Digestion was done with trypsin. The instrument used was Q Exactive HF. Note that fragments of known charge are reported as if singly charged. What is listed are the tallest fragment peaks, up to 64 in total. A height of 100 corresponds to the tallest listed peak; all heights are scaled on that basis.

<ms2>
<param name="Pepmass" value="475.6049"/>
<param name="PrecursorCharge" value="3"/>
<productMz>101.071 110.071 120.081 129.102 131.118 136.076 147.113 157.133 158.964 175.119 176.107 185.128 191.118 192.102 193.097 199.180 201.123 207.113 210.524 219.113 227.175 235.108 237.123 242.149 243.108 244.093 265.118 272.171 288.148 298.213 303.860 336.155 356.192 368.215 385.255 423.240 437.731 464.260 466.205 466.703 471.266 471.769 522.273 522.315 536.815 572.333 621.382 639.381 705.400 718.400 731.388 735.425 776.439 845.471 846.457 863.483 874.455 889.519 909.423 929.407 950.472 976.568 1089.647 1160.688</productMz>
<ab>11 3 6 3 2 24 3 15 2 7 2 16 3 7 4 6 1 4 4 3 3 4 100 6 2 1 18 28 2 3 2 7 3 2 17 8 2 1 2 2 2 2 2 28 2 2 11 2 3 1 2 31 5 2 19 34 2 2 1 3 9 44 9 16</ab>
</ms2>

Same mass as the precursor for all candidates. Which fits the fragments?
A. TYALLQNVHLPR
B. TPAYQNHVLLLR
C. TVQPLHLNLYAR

Option A. In terms of matched b and y ions, the counts are 13 for A, 1 for B and 2 for C.

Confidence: near certain, 99%
Peaks accounted for: 101.071 = immonium Q, 110.071 = immonium H, 136.076 = immonium Y, 157.133 = int. AL-28, 175.119 = y1, 185.128 = int. AL, 199.180 = int. LL-28, 207.113 = int. YA-28, 227.175 = int. LL, 235.108 = int. YA, 237.123 = a2, 242.149 = int. LQ, 243.108 = int. QN, 265.118 = b2, 272.171 = y2, 298.213 = int. ALL, 336.155 = b3, 356.192 = int. LQN, 368.215 = y6^2, 385.255 = y3, 464.260 = int. NVHL, 522.315 = y4, 536.815 = y9-17^2, 572.333 = y10-17^2, 621.382 = y5, 718.400 = y6-17, 735.425 = y6, 846.457 = y7-17, 863.483 = y7, 976.568 = y8, 1089.647 = y9, 1160.688 = y10